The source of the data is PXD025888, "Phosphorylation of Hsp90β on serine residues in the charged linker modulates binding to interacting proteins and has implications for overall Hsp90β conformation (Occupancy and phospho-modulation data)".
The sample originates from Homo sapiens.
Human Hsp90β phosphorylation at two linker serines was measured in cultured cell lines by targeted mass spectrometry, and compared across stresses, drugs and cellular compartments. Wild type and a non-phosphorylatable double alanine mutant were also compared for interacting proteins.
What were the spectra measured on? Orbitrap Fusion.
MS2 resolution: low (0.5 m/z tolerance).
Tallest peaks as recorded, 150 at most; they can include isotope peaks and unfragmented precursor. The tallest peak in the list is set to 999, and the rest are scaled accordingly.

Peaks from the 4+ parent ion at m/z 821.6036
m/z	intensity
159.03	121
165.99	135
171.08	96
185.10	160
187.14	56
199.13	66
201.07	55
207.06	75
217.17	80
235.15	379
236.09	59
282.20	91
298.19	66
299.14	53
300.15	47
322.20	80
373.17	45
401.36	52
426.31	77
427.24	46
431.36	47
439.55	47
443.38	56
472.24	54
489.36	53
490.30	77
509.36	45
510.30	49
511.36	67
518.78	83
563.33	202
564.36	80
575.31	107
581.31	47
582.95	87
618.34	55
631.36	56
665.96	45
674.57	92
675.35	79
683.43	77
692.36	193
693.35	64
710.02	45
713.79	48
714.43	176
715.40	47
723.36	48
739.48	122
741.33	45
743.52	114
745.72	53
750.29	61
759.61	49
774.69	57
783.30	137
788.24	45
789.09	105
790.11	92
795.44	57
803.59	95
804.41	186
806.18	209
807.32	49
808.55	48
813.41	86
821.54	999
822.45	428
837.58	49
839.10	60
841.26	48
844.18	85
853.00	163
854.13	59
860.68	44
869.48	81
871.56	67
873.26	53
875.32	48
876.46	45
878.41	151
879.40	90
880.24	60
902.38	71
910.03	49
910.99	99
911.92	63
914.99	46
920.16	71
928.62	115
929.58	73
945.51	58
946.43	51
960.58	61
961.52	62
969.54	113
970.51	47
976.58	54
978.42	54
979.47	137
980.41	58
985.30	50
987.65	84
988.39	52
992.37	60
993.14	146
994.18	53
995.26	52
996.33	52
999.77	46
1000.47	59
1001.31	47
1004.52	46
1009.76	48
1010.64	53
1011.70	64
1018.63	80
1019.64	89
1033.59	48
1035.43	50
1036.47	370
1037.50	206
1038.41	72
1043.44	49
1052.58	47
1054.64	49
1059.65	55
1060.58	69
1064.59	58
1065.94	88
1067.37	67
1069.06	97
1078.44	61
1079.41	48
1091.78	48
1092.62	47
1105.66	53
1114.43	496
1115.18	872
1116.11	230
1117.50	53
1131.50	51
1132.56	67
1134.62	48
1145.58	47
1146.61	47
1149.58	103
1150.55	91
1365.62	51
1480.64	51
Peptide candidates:
1. AVQQHQHGYDS[Phospho]DEEVDSELGTWEHQLR[Label:13C(6)15N(4)] (98%)
Modifications: phosphorylation on S11 and a heavy SILAC label on R27; Calculated monoisotopic mass: 3282.3879 Da; Mass error: -0.8 ppm; Bond coverage: 14 of 26; Protein match: SURP and G-patch domain-containing protein 1 (SUGP1, Q8IWZ8); Residues: 475-501; Species: Homo sapiens; Order not shown by the fragments: A1-V2, Q3-D10, S11-E13, S17-E18, W22-E23
Matched peaks: y8 at 1036.47; y8 13C at 1037.50; y4 at 563.33; y5 or b6 at 692.36; b14^2 at 853.00; y1 at 185.10; y6 at 878.41; y7 at 979.47; b13-H3PO4^2 at 739.48; immonium W at 159.03; y9^2 at 575.31; y9 at 1149.58; y18-H3PO4^2 at 1069.06; b2 at 171.08; y4^2 or b3-NH3 at 282.20; y9 13C at 1150.55; y6 13C at 879.40; b10^2 at 582.95; y8^2 at 518.78; y3 at 426.31; y11^2 at 683.43; y7^2 at 490.30; b15^2 at 902.38; y9-NH3 at 1132.56; y2 at 298.19; y7 13C at 980.41; y11 at 1365.62; y12 at 1480.64; b13^2 at 788.24